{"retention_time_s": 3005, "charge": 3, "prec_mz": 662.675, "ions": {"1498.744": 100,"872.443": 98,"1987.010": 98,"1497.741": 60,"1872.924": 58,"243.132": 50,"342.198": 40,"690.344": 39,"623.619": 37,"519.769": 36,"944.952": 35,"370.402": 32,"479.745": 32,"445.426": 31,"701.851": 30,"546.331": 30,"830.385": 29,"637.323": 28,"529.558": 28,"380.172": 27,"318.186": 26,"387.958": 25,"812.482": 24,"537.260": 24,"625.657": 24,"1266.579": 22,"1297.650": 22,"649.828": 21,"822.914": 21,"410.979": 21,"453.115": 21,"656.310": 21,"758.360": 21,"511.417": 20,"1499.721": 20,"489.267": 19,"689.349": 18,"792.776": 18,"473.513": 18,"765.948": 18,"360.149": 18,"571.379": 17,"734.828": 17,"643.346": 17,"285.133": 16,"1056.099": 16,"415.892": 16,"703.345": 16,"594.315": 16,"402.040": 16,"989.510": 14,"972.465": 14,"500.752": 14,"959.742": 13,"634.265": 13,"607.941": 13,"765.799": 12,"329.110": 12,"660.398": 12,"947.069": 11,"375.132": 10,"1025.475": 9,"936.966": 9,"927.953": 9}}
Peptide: LEVFPQHFWLLEENGK (0.90)
Mods: none
Elemental formula: C95H136N22O25
Theoretical neutral mass: 1985.0047 Da
Intensity explained: 30%
Protein match: Ribosomal protein S18 acetylase RimI (SAMN05444388_11211, A0A1M5TSA4)
Protein's organism: Flavobacterium johnsoniae
Fragment annotation: 243.132 = b2; 342.198 = b3; 489.267 = b4; 689.349 = y6; 822.914 = y13 2+; 872.443 = y14 2+; 927.953 = y15-H2O 2+; 936.966 = y15 2+; 1297.650 = b10; 1497.741 = y12; 1498.744 = y12 13C; 1872.924 = y15

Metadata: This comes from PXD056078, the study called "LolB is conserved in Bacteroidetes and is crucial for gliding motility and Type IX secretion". Organism(s): Flavobacterium johnsoniae. Proteolysis: trypsin. Tandem mass spectra were obtained on timsTOF Pro.